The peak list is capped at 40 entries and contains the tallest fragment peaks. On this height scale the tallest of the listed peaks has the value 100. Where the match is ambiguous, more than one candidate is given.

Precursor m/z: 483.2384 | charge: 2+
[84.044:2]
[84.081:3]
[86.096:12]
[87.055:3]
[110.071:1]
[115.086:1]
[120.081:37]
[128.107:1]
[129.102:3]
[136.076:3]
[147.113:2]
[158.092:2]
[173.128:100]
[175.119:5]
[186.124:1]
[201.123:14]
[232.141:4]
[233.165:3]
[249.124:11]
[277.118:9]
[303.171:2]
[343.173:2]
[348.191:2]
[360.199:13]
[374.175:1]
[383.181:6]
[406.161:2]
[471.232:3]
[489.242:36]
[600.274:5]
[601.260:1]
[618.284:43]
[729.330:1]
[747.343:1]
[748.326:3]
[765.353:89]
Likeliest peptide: SLFEEQGR [0.99]
Mods: none
Elemental formula: C41H64N12O15
Monoisotopic mass: 964.4614 Da
Bond coverage: 6 of 7
Organism: Pisum sativum
Neutral mass: 964.462 Da
Fragment ions:
y(1)+	175.119
y(2)+	232.141
y(3)+	360.199
y(4)+	489.242
y(5)+	618.284
y(6)+	765.353
y(6)++	383.181
b(2)+	201.123
b(3)+	348.191
y(1)-NH3+	158.092
y(3)-NH3+	343.173
y(4)-H2O+	471.232
y(5)-H2O+	600.274
y(5)-NH3+	601.260
y(6)-H2O+	747.343
y(6)-NH3+	748.326
y(6)-H2O++	374.175
a(2)+	173.128
int. FE-CO	249.124
int. FE	277.118
int. FEE	406.161
imm. E-H2O	84.044
imm. L/I	86.096
imm. F	120.081

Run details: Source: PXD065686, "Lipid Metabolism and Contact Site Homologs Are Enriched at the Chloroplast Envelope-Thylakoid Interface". Sample organism: Lathyrus oleraceus. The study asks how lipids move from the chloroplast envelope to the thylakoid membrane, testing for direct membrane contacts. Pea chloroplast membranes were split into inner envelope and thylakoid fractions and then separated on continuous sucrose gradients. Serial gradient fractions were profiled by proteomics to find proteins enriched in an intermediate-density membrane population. The sample: material: chloroplast membrane fraction; extract: sucrose gradient membrane fraction, in-gel tryptic digest. Proteins were proteolysed with trypsin. Instrument = Orbitrap Eclipse.